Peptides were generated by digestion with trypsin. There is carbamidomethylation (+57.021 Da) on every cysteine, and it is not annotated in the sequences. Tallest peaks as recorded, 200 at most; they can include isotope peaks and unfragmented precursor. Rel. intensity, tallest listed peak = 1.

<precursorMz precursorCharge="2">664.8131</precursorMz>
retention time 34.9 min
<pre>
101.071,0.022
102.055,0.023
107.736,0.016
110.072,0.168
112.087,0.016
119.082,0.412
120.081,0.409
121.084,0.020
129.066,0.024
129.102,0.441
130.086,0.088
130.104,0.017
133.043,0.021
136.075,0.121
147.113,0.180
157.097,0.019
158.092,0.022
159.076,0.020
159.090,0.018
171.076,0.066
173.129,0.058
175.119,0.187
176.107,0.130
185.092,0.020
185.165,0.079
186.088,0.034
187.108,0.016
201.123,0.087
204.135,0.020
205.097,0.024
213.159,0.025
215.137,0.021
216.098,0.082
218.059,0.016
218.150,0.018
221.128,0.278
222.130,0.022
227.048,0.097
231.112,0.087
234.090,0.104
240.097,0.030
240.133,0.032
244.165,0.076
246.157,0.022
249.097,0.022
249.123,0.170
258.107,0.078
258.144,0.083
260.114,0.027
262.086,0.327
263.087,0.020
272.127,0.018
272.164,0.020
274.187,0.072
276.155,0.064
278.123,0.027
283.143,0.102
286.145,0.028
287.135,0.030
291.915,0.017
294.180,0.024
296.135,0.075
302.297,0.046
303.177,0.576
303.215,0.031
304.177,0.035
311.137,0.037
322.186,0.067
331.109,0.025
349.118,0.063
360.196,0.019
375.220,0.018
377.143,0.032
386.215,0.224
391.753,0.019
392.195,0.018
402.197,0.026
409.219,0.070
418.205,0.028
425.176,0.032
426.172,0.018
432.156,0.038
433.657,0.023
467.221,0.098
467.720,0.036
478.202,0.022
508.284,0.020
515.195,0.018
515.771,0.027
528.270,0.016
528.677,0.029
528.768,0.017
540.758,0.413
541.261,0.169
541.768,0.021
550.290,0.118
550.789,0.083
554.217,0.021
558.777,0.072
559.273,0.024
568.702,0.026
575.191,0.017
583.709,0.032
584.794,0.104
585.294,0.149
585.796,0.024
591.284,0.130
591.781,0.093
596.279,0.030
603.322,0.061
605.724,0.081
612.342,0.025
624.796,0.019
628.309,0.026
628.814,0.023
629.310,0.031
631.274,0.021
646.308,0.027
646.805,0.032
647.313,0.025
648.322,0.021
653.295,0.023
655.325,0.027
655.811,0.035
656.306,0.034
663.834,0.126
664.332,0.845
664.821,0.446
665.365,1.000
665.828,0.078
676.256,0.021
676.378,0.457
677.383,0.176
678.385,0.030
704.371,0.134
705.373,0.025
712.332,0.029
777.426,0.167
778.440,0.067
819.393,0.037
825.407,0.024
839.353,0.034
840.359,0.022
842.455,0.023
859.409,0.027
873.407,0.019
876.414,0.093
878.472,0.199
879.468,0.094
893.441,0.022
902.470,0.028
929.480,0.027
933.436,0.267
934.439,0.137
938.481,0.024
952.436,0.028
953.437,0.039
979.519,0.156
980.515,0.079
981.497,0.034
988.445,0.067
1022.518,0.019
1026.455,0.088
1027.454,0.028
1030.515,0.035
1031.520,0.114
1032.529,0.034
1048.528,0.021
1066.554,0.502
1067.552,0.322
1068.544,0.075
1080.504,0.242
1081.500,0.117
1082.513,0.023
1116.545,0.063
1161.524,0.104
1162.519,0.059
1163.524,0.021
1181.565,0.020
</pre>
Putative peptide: FTFGGDTGKDQR (almost certain, 99%)
PTMs: none | Calculated monoisotopic mass: 1327.6157 Da | Precursor error: -3.0 ppm | Intensity explained: 27% | Bonds covered: 10 of 11 | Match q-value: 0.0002 | Residues whose order the peaks leave open: G8-K9
Labelled peaks:
- y1, 175.119
- y2, 303.177
- y3, 418.205
- y5, 603.322
- y6, 704.371
- y7, 819.393
- y8, 876.414
- y9, 933.436
- y9++, 467.221
- y10, 1080.504
- y10++, 540.758
- y11, 1181.565
- y11++, 591.284
- b2, 249.123
- b10, 1026.455
- y1-NH3, 158.092
- b2-H2O, 231.112
- a2, 221.128
- precursor-H2O++, 655.811
- int FGGD, 377.143
- int DTGK, 402.197
- imm. Q, 101.071
- imm. R-NH3, 112.087
- imm. F, 120.081
- imm. F M+1, 121.084
- a2 M+1, 222.130
- y9++ M+1, 467.720
- y10++ M+1, 541.261
- y10++ M+2, 541.768
- y11++ M+1, 591.781
- precursor-H2O++ M+1, 656.306
- y6 M+1, 705.373
- y9 M+1, 934.439
- b10 M+1, 1027.454
- y10 M+1, 1081.500
Apparently also in the isolation window: TCSTTTPAVYAR (2+, m/z 664.32): y2 246.157, b2 262.086, b3 349.118, y3 409.219, y4 508.284, y6 676.378, y7 777.426, y8 878.472, y9 979.519, y10 1066.554